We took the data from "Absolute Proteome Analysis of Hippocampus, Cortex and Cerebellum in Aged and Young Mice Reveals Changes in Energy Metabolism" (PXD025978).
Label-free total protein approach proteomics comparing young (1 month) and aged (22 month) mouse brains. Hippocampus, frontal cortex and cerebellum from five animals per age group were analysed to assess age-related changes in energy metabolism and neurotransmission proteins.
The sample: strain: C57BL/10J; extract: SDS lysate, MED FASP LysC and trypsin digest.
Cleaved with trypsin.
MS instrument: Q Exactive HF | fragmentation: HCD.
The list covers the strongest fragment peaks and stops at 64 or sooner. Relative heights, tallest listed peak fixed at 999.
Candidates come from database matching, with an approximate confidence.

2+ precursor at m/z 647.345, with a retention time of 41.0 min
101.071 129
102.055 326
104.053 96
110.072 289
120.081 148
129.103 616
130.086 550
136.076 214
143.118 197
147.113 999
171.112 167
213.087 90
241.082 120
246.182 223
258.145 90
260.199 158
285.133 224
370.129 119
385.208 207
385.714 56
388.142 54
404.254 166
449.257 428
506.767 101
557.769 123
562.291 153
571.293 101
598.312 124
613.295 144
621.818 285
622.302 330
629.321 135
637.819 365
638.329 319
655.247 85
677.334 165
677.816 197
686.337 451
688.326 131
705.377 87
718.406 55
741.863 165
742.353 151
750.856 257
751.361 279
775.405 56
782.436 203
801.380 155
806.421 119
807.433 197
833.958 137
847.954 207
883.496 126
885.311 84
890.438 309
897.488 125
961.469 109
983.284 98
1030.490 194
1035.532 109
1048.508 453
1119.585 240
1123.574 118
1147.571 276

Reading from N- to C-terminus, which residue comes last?
Lysine, symbol K.

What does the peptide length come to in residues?
12 amino acid residues.

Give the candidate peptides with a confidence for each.
1. VASVFRDDASVK (confidence 0.99)

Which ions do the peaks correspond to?
147.11 is y1, 246.18 is y2, 404.25 is y4, 1123.57 is y10, 562.29 is y10 2+, 171.11 is b2, 258.15 is b3, 775.41 is b7, 890.44 is b8, 961.47 is b9, 1048.51 is b10, 1147.57 is b11, 129.10 is y1-H2O, 130.09 is y1-NH3, 1030.49 is b10-H2O, 143.12 is a2, 1119.59 is a11, 120.08 is F immonium

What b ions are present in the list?
b2, b3, b7, b8, b9, b10 and b11.

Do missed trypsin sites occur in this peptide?
Cleavage did not occur after R6; the total is 1.